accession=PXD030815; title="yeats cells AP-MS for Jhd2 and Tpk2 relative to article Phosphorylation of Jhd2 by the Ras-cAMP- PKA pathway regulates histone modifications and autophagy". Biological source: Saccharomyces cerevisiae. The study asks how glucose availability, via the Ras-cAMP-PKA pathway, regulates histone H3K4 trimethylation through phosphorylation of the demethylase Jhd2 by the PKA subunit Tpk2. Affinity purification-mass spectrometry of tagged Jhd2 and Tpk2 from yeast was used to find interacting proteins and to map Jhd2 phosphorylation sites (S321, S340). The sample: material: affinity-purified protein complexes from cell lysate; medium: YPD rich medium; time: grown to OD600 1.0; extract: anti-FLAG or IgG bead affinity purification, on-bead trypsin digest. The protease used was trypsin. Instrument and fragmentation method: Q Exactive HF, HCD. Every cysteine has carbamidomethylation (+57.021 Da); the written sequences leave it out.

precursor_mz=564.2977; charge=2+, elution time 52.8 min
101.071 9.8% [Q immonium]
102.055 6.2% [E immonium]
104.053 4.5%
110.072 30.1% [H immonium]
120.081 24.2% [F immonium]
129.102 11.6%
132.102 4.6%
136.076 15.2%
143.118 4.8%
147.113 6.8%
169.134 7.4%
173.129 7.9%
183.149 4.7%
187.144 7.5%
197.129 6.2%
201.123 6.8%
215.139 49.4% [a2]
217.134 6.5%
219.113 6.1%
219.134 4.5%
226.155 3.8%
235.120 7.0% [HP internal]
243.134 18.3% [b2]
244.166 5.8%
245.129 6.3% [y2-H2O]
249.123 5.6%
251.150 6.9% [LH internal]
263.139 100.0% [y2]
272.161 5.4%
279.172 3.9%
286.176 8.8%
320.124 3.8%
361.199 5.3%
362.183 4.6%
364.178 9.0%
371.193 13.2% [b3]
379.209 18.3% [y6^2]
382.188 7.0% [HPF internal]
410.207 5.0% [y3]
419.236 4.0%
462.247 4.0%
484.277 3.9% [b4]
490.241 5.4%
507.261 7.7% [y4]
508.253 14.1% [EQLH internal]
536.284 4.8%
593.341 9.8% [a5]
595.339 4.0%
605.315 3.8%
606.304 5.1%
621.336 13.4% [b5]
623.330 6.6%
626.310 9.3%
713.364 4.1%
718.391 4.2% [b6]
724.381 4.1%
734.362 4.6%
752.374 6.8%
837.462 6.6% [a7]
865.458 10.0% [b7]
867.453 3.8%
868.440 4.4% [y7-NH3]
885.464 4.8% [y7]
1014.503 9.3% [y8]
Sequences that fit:
#1 IEQLHPFPF | 99%
PTMs: none
Chemical formula: C56H78N12O13
Calculated mass: 1126.5811 Da
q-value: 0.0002
Protein match: 2-oxoglutarate dehydrogenase, mitochondrial (KGD1, P20967)
Position in protein: 921-929
Measured neutral mass: 1126.581 Da
Termini: one end was not made by the enzyme